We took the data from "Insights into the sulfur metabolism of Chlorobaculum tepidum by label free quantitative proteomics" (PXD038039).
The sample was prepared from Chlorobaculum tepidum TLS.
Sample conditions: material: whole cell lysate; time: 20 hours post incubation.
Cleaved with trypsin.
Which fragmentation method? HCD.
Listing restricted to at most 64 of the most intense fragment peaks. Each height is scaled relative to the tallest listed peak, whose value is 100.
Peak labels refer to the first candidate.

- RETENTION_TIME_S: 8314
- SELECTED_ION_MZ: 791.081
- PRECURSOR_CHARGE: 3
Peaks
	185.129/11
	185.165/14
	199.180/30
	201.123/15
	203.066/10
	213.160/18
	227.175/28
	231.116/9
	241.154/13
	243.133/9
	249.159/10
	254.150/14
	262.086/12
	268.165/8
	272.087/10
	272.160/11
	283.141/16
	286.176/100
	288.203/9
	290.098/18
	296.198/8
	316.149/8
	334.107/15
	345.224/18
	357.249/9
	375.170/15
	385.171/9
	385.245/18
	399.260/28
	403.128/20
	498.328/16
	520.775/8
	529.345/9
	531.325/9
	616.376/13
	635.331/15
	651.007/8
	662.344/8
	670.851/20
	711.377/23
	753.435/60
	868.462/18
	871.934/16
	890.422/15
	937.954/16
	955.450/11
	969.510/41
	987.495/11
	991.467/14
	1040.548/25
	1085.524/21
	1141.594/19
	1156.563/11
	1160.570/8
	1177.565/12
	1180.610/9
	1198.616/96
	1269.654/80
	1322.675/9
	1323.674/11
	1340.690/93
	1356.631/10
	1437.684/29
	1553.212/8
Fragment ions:
288.20: y2 +LR
529.35: y5 +GAI
616.38: y6 +S
753.44: y7 +H
868.46: y8 +D
969.51: y9 +T
1040.55: y10 +A
520.78: y10++
1141.59: y11 +T
1198.62: y12 +G
1269.65: y13 +A
635.33: y13++
1340.69: y14 +A
670.85: y14++
871.93: y18++
286.18: b3 +TAI
399.26: b4 +L
498.33: b5 +V
1180.61: y12-H2O
1322.68: y14-H2O
1323.67: y14-NH3
268.17: b3-H2O
185.13: int. AI
185.17: int. LV-CO
201.12: int. SI
203.07: int. SD
213.16: int. LV
231.12: int. VM
254.15: int. SIA-H2O
272.09: int. SDS-H2O
272.16: int. SIA
290.10: int. SDS
316.15: int. DSI
334.11: int. MSD
Match: TAILVMSDSIAAGTATDHSGAILR [99%]
PTMs: none; Chemical formula: C100H171N29O35S; Calculated monoisotopic mass: 2370.2213 Da; Share of listed intensity explained: 67%; Bond coverage: 15 of 23; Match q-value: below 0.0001
Likely interfering peptide: LLEAAGWMPGPDGIR (2+, m/z 791.90): b2 227.18, y3 345.22, y7 711.38, y10 1085.52, y11 1156.56, y13 1356.63